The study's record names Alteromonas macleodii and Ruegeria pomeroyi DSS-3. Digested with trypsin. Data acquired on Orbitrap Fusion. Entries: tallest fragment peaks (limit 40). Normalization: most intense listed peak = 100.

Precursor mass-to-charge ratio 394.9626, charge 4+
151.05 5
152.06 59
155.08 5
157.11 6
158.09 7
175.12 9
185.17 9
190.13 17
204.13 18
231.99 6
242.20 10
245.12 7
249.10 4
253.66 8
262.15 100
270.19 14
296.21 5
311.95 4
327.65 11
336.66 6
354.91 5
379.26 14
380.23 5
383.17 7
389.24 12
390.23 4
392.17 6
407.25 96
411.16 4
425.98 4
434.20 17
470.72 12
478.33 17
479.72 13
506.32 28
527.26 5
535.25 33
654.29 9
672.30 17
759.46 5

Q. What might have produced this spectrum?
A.
1. RIHVIGTQHTGDSR, 99%

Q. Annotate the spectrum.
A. y1 = 175.12, y2 = 262.15, y4 = 434.20, y5 = 535.25, y6 = 672.30, y6 2+ = 336.66, y9 2+ = 479.72, b2 = 270.19, b3 = 407.25, b3 2+ = 204.13, b4 = 506.32, b4 2+ = 253.66, b7 2+ = 389.24, y1-H2O = 157.11, y1-NH3 = 158.09, y2-NH3 = 245.12, y6-H2O = 654.29, y6-H2O 2+ = 327.65, y7-NH3 2+ = 392.17, y9-H2O 2+ = 470.72, y10-H2O 2+ = 527.26, b3-NH3 = 390.23, b7-H2O = 759.46, b7-H2O 2+ = 380.23, a2 = 242.20, a3 = 379.26, a4 = 478.33, int(HTGD) = 411.16

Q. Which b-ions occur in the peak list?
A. b2, b3, b4 and b7.

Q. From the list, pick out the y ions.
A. y1, y2, y4, y5, y6 and y9.